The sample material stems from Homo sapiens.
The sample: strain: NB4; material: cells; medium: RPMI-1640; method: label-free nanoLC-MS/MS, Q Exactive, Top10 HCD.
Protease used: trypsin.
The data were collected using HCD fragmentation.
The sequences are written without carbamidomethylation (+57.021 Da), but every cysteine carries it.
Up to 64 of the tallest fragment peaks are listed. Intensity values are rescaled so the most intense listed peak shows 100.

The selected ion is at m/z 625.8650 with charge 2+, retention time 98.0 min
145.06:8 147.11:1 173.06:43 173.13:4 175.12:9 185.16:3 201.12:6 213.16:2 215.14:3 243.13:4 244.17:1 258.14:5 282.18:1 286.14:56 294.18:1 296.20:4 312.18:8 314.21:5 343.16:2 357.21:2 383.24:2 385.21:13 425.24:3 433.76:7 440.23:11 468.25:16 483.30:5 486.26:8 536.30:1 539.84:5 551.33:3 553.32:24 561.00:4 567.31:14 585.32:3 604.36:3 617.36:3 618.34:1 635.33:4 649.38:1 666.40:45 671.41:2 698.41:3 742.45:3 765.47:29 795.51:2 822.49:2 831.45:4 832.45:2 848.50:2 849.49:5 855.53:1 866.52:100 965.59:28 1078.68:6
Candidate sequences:
* (+43.01)-ELVTVLLQHR - confident, 99%
Modified residues: carbamylation on the N-terminus; Molecular formula: C55H95N17O16; Calculated mass: 1249.7143 Da; Intensity explained: 91%; Precursor neutral mass: 1249.715 Da
Fragment ions: 866.52: y7; 286.14: b2; 666.40: y5; 173.06: b1; 765.47: y6; 965.59: y8; 553.32: y4; 468.25: b4-H2O; 567.31: b5-H2O; 385.21: b3; 440.23: y3; 175.12: y1; 312.18: y2; 486.26: b4; 145.06: a1; 433.76: y7++; 201.12: internal-VT; 1078.68: y9; 483.30: y8++; 849.49: y7-NH3; 539.84: y9++; 314.21: internal-LVT; 258.14: a2; 173.13: internal-VT-CO; 296.20: internal-LVT-H2O; 185.16: internal-LV-CO; 585.32: b5; 617.36: parent-NH3++; 698.41: b6; 383.24: y6++; 357.21: a3; 848.50: y7-H2O; 213.16: internal-LV; 649.38: y5-NH3